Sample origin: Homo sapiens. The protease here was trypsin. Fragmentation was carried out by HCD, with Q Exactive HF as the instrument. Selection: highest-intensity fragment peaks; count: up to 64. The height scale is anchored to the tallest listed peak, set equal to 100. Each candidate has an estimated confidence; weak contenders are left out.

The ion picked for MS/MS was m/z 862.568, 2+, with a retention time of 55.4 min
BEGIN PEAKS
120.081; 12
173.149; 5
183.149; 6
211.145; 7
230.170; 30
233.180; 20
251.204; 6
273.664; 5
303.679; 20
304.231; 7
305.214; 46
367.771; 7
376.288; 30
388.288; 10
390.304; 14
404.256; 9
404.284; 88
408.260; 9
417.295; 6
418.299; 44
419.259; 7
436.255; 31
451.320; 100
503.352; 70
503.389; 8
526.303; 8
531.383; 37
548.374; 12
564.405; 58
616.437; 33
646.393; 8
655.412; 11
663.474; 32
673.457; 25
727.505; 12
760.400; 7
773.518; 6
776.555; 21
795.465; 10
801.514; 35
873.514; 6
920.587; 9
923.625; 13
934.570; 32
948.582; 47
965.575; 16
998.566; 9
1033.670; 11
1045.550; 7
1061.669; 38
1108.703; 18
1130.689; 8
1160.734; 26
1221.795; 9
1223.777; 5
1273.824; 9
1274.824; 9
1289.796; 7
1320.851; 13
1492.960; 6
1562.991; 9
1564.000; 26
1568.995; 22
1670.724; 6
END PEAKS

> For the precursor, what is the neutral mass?
By the relation M = (m/z − 1.00728) × 2, M is 1723.121 Da.

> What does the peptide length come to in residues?
Number of residues: 10.

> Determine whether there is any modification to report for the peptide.
Affirmative: a TMTpro tag on the N-terminus and a TMTpro tag on K10.

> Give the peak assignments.
451.32 y1, 564.41 y2, 663.47 y3, 776.56 y4, 923.63 y5, 1108.70 y7, 1221.80 y8, 1320.85 y9, 404.28 b1, 503.35 b2, 616.44 b3, 673.46 b4, 801.51 b5, 948.58 b6, 1061.67 b7, 1160.73 b8, 1273.82 b9, 376.29 a1, 773.52 a5, 920.59 a6, 1033.67 a7, 120.08 Imm-F, 305.21 cleaved tag, 1274.82 b9+i

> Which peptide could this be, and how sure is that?
[TMTpro]-VVLGQFLVLK[TMTpro]
Confidence in the match: firm, 99%
Runners-up: n/a

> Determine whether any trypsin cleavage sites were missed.
None.